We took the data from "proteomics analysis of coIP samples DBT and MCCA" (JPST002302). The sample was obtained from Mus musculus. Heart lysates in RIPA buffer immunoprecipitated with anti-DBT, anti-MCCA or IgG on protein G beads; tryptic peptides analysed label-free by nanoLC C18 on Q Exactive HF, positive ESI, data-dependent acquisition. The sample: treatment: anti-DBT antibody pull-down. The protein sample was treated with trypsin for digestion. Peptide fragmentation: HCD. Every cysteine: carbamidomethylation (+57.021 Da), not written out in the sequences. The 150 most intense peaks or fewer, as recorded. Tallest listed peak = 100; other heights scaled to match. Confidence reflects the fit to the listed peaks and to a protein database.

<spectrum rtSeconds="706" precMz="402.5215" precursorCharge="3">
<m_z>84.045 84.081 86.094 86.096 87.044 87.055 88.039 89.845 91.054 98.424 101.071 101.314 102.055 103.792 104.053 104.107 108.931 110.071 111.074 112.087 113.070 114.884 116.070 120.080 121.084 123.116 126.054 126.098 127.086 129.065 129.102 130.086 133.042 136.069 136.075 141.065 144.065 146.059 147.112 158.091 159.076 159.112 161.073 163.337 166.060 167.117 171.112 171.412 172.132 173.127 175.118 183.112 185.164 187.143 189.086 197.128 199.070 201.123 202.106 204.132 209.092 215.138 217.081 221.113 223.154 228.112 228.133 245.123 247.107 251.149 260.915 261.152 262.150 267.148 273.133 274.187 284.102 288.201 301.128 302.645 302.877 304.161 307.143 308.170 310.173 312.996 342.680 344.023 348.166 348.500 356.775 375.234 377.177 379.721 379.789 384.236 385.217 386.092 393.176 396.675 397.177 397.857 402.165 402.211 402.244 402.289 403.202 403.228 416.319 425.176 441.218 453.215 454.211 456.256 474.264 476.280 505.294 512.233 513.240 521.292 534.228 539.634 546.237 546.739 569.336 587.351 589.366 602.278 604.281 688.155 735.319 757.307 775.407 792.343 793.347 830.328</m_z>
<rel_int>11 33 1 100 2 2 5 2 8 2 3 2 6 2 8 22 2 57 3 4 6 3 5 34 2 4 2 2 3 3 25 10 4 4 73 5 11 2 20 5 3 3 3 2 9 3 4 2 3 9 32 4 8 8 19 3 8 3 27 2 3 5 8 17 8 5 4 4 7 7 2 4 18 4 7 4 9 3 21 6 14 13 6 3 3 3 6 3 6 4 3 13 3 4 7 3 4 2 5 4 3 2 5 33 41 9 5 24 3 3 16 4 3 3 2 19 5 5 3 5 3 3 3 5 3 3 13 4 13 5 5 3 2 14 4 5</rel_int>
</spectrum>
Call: YHLGMYHER (confident, 99%)
Modified residues: none
Elemental formula: C54H76N16O14S
Theoretical neutral mass: 1204.5448 Da
Mass error: -1.7 ppm
Explained intensity: 37%
Protein match: 2-oxoglutarate dehydrogenase-like, mitochondrial (Ogdhl, E9Q7L0)
Species: Mus musculus
Neutral mass: 1204.543 Da
What each peak is:
- y1, 175.118
- y2, 304.161
- y3, 441.218
- y3++, 221.113
- y4, 604.281
- y4++, 302.645
- y5, 735.319
- y6, 792.343
- y6++, 396.675
- y7++, 453.215
- y8+++, 348.166
- b2, 301.128
- b5, 602.278
- y1-NH3, 158.091
- a2, 273.133
- internal-HLG, 308.170
- imm. E-H2O, 84.045
- imm. L/I, 86.096
- imm. E, 102.055
- imm. M, 104.053
- imm. H, 110.071
- imm. R-NH3, 112.087
- imm. Y, 136.075
- imm. H iso1, 111.074
- y8+++ iso1, 348.500
- y6++ iso1, 397.177
- y6 iso1, 793.347